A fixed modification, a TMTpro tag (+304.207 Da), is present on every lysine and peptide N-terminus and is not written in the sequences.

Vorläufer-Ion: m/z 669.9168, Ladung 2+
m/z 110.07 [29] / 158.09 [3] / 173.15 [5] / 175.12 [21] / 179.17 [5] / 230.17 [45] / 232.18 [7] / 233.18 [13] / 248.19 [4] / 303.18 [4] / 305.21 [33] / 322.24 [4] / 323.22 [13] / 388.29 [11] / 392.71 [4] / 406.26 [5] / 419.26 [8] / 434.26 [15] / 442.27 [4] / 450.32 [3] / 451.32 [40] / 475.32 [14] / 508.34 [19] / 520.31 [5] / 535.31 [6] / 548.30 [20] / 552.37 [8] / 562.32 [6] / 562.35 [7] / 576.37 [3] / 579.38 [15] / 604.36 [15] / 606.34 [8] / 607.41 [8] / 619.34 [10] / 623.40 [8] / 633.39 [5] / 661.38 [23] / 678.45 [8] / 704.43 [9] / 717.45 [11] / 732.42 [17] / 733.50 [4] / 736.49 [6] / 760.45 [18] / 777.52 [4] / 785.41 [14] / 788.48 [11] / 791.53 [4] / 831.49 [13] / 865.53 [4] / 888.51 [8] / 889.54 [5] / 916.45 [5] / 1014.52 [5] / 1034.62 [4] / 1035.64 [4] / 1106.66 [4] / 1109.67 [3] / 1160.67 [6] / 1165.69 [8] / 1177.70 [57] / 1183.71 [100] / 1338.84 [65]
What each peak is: {"y1+": 451.32, "y2+": 508.34, "y3+": 607.41, "y5+": 777.52, "b1+": 434.26, "b2+": 562.32, "b3+": 619.34, "b4+": 732.42, "b5+": 831.49, "b6+": 888.51, "a1+": 406.26, "a4+": 704.43, "cleaved tag": 305.21}
Proposed peptide: EQGLVGK 98%
Modifications: only the fixed ones
Elemental formula: C47[13C]14H105N11[15N]4O17
Calculated mass: 1337.8164 Da
Mass error: +2.0 ppm
Neutral mass: 1337.819 Da
Order taken from the database: none

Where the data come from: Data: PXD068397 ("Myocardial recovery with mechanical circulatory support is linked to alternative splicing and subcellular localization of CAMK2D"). The sample is from Homo sapiens. The study seeks molecular signatures of myocardial recovery (reverse remodeling) after left ventricular assist device support in heart failure. Paired pre- and post-LVAD myocardial samples from responders and non-responders, plus non-failing control hearts, were profiled by RNA-seq and TMT proteomics and phosphoproteomics, with follow-up in rodent cardiomyocytes and engineered heart tissues. Digested with trypsin. The data come from Q Exactive HF-X. Fragment m/z values are singly charged equivalents where a charge could be assigned, and as recorded otherwise.